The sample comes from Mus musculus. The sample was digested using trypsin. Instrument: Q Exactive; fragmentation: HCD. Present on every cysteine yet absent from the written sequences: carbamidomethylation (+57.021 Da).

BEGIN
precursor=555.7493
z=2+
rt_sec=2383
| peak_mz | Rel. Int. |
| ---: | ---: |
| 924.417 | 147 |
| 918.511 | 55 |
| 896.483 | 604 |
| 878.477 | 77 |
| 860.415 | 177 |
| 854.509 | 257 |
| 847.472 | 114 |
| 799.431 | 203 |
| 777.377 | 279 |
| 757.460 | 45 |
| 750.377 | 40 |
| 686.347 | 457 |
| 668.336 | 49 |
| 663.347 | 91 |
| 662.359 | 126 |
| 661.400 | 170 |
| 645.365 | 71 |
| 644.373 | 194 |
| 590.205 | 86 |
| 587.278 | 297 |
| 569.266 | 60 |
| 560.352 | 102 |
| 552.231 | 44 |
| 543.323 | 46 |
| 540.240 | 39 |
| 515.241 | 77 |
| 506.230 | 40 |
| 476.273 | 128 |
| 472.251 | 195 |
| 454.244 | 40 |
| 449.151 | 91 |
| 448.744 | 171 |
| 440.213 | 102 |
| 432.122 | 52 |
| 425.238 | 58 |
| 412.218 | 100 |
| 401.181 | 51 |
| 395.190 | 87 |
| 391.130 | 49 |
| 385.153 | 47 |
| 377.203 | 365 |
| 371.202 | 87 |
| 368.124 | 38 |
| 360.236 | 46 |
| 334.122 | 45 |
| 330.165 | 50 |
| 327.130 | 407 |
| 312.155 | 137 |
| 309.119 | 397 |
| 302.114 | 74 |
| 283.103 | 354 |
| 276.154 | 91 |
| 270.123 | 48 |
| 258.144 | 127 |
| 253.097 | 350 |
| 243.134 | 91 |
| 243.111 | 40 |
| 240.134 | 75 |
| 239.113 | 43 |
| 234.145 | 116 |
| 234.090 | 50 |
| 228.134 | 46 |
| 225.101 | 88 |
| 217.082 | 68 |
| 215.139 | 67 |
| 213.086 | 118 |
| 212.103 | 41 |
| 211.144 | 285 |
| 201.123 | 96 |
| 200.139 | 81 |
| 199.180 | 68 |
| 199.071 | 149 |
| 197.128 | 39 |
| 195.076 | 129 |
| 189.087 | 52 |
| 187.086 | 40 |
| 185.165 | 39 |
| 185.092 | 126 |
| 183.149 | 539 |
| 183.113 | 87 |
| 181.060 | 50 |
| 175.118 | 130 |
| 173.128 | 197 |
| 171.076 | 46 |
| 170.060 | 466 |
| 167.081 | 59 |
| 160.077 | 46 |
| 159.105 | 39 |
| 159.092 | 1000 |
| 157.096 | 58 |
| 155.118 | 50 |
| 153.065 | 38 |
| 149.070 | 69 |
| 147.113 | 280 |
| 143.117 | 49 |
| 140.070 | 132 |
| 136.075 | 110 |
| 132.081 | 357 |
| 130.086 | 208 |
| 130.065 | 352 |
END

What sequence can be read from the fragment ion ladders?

Since the precursor at m/z 555.7493 has charge 2+, its neutral mass is 1109.484 Da.

y series (read from the C-terminus; start 19.018, water plus a proton):
y1 147.113: +128.095 = K
y2 276.154: +129.041 = E
y3 377.203: +101.049 = T
y4 476.273: +99.070 = V
y5 662.359: +186.086 = W
y6 777.377: +115.018 = D
y7 924.417: +147.040 = M(+15.99)
From the last y ion up to MH+: 186.07 = W

Reading the b ions from the N-terminus, with a proton (1.007) as the start:
b2 334.122: +333.115 = tentatively M(+15.99) + W, order unknown
b3 449.151: +115.029 = D

matched_peptide = WM(+15.99)DWVTEK; calculated_mass = 1109.485 Da.

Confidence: confident, 99%
Peak labels: 130.086 y1-NH3, 147.113 y1, 159.092 immonium W, 258.144 y2-H2O, 270.123 b2-CH4SO, 276.154 y2, 312.155 int VTE-H2O, 330.165 int VTE, 334.122 b2, 377.203 y3, 385.153 b3-CH4SO, 401.181 int DWV, 449.151 b3, 476.273 y4, 662.359 y5, 777.377 y6, 860.415 y7-CH4SO, 924.417 y7